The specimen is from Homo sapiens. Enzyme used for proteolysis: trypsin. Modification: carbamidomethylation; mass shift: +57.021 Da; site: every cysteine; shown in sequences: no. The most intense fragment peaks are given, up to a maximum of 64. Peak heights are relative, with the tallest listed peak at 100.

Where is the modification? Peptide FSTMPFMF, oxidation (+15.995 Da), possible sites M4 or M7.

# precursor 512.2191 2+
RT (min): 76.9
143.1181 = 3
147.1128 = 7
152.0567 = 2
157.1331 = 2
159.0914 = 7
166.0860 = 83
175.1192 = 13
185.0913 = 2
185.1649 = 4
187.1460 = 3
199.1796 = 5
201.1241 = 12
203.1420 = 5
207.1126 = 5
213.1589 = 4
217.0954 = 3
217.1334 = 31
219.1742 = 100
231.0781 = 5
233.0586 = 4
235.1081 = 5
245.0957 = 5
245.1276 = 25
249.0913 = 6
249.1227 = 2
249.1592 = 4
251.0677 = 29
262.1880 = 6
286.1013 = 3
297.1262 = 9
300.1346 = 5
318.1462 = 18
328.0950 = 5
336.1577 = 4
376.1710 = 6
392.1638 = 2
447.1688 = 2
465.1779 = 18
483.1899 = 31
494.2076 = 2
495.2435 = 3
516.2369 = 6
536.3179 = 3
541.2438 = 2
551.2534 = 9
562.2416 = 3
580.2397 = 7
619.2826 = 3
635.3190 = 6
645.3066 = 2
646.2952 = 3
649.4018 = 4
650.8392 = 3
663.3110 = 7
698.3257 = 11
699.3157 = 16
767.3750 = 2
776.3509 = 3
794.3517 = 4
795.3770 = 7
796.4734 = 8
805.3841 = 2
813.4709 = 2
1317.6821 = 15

The assignment to M4 agrees with y2+ at 297.1262, b4+ at 483.1899 and b5+ at 580.2397, while the assignment to M7 does not. M4 carries the modification: FSTM(ox)PFMF.

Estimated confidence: almost certain
What each peak is: y1+ +F 166.0860, y2+ +M 297.1262, y4+ +PF 541.2438, b2+ +FS 235.1081, b3+ +T 336.1577, b4+ +M(ox) 483.1899, b5+ +P 580.2397, b2-H2O+ 217.0954, b3-H2O+ 318.1462, b4-H2O+ 465.1779, b5-H2O+ 562.2416, b6-CH4SO+ 663.3110, b7-CH4SO+ 794.3517, a2+ 207.1126, int(PFM) 376.1710, int(M(ox)PF) 392.1638